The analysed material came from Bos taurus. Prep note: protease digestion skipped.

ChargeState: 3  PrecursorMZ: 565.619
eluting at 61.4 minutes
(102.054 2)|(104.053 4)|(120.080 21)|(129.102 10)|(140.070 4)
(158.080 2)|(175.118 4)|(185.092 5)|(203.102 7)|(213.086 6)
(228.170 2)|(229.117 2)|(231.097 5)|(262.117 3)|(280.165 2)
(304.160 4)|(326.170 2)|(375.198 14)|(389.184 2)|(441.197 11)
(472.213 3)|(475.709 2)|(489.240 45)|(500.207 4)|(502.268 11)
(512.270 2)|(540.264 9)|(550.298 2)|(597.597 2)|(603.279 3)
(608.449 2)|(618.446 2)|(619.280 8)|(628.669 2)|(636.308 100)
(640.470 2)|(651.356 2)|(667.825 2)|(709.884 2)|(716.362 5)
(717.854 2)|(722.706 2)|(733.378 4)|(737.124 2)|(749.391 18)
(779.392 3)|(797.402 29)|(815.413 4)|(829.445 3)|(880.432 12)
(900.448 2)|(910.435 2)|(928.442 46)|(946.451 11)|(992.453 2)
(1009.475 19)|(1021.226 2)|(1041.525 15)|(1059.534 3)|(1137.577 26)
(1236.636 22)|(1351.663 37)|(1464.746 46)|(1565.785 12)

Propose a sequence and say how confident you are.
1. ETLDVKEMIFNAER 99%

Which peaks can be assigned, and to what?
636.308  y5
928.442  b8-H2O
1464.746  y12
489.240  y4
1351.663  y11
797.402  b7-H2O
1137.577  y9
1236.636  y10
120.080  imm F
1009.475  y8
749.391  y6
1041.525  b9-H2O
375.198  y3
1565.785  y13
880.432  y7
502.268  internal-KEMI
441.197  b4-H2O
946.451  b8
540.264  b5-H2O
619.280  y5-NH3
203.102  a2
213.086  b2-H2O
231.097  b2
304.160  y2
175.118  y1
815.413  b7
104.053  imm M
1059.534  b9
472.213  y4-NH3
262.117  internal-FN
326.170  b3-H2O
667.825  y11-NH3²⁺
229.117  internal-LD
228.170  internal-VK
389.184  internal-KEM
102.054  a1
992.453  y8-NH3

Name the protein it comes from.
Amyloid beta precursor like protein 2 (APLP2, F1N226), residues 661 to 674.

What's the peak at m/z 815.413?
The peak at m/z 815.413 is assigned to b7, which represents the first 7 residues (ETLDVKE), charge 1+.

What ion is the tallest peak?
You are looking at y5 at m/z 636.308, which corresponds to the last 5 residues (FNAER), charge 1+.